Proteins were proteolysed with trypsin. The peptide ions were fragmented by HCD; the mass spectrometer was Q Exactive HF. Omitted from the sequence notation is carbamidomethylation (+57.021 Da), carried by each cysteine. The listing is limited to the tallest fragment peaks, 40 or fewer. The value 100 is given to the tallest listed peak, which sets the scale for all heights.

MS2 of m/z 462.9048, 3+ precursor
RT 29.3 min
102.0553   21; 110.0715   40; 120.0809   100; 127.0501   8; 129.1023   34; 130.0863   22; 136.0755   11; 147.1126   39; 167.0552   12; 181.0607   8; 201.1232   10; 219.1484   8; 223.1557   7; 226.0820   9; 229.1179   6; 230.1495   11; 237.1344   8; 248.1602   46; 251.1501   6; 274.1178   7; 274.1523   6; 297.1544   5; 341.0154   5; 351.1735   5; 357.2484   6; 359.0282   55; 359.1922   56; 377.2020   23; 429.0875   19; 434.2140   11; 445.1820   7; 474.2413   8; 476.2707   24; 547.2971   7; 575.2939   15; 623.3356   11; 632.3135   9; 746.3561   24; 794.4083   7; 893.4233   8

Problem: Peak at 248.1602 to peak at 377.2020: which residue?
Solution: Subtraction gives 129.0418, which matches the residue mass of glutamate (E) (129.0426).

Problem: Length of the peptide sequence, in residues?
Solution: Its length is 12 residues.

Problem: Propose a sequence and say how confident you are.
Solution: ENVHIGNFVETK
Posterior probability: 99%

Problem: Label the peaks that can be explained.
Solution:
* 102.0553 = a1
* 110.0715 = H immonium
* 120.0809 = F immonium
* 129.1023 = y1-H2O
* 130.0863 = y1-NH3
* 147.1126 = y1
* 201.1232 = int VE-CO
* 223.1557 = int HI-CO
* 226.0820 = b2-H2O
* 229.1179 = int VE
* 230.1495 = y2-H2O
* 237.1344 = int VH
* 248.1602 = y2
* 251.1501 = int HI
* 297.1544 = b5²⁺
* 359.1922 = y3-H2O
* 377.2020 = y3
* 476.2707 = y4
* 575.2939 = b5-H2O
* 623.3356 = y5
* 632.3135 = b6-H2O
* 746.3561 = b7-H2O
* 794.4083 = y7
* 893.4233 = b8-H2O

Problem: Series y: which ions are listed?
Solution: y1, y2, y3, y4, y5 and y7.